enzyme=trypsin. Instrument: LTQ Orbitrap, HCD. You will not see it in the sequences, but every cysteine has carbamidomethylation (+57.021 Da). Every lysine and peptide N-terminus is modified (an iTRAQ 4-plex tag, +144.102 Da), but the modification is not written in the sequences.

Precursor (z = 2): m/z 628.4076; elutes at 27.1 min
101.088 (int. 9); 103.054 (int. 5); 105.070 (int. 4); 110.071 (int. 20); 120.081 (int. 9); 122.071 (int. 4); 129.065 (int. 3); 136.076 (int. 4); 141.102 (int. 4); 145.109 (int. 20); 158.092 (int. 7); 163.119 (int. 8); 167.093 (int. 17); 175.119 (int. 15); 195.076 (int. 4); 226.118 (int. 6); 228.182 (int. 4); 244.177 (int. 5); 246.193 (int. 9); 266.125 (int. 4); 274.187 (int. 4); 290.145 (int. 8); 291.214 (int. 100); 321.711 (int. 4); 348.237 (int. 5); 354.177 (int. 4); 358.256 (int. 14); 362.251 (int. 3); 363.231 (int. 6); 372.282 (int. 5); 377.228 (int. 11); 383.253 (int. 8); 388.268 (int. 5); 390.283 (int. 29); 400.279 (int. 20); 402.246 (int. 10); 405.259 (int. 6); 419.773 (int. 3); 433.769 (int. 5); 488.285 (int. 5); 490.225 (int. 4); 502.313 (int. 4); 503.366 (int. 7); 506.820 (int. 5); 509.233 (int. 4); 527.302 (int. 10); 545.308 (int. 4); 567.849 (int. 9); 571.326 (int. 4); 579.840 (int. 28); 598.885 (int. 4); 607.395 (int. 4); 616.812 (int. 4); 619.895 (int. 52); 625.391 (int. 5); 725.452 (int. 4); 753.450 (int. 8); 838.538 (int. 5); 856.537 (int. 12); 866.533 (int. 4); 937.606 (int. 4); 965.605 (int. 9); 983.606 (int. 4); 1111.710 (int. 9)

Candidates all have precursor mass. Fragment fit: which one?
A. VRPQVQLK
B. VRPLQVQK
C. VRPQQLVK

Answer: C
The counts of b and y ions that match are 7 for A, 6 for B and 13 for C.

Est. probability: 0.99
Peak labels:
145.109 cleaved tag
226.118 internal-PQ
244.177 b1
274.187 y1-NH3
291.214 y1
354.177 internal-PQQ
372.282 a2
377.228 b5(2+)
383.253 b2-NH3
390.283 y2
400.279 b2
433.769 b6(2+)
503.366 y3
506.820 y7(2+)
619.895 precursor-NH3(2+)
625.391 b4
725.452 a5
753.450 b5
838.538 a6
856.537 y6
866.533 b6
937.606 a7
965.605 b7